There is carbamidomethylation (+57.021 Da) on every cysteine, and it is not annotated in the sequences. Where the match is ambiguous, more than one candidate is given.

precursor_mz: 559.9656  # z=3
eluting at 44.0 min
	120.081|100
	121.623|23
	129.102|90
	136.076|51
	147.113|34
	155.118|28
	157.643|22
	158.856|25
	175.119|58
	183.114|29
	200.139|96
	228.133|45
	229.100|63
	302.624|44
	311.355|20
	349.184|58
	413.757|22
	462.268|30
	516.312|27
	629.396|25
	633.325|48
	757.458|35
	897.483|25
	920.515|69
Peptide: NLASDEKYQLEIVR [0.90]
Precursor mass error: +1.0 ppm; Explained intensity: 38%; From protein: Vacuolar protein 8 (ASPBRDRAFT_24913, A0A1L9UZS1); Stretches of unproven order: N1-L2, A3-K7, E11-V13
Assignments: 136.076 = immonium Y; 175.119 = y1; 200.139 = a2; 228.133 = b2; 516.312 = y4; 629.396 = y5; 757.458 = y6; 920.515 = y7

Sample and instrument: The sample was sourced from Aspergillus brasiliensis CBS 101740. The proteins had been digested by trypsin. The mass spectrometer used for acquisition was Q Exactive HF.